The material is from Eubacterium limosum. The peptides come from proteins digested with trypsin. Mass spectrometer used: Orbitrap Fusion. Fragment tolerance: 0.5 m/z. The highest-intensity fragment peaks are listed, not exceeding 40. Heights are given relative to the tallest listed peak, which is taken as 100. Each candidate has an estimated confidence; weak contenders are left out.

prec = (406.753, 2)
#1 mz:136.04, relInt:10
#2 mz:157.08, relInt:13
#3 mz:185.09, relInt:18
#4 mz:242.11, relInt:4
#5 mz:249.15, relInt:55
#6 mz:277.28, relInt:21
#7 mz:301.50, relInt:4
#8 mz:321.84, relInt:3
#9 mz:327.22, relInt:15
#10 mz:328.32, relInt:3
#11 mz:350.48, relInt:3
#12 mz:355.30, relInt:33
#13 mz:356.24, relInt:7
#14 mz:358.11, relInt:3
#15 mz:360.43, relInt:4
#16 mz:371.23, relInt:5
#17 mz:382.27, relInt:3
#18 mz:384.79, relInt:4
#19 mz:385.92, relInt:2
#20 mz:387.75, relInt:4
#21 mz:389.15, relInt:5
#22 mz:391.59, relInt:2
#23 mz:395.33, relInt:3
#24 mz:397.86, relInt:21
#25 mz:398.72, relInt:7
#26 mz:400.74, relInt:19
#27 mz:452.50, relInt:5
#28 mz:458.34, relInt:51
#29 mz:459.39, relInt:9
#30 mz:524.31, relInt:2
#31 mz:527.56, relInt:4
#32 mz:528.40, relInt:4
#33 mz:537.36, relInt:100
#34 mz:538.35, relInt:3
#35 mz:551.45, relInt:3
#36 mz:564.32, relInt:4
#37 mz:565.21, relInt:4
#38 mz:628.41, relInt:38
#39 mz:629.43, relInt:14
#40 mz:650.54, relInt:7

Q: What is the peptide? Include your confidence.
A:
1. AIGLPVSR - 0.99

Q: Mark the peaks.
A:
458.34	y4
628.41	y6
185.09	b2
242.11	b3
355.30	b4
551.45	b6
277.28	y5-H2O 2+
157.08	y1-H2O or a2
397.86	prec-H2O 2+
356.24	b4 isotope
459.39	y4 isotope
629.43	y6 isotope

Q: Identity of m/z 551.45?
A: Peak m/z 551.45 -> b6: the first 6 residues (AIGLPV), charge 1+.

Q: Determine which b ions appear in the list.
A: b2, b3, b4 and b6.

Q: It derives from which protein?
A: Threonine synthase (B2M23_13930, A0AAC9W3S3), residues 281 to 288 (shared; other genes: 1).

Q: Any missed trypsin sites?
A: The peptide contains none.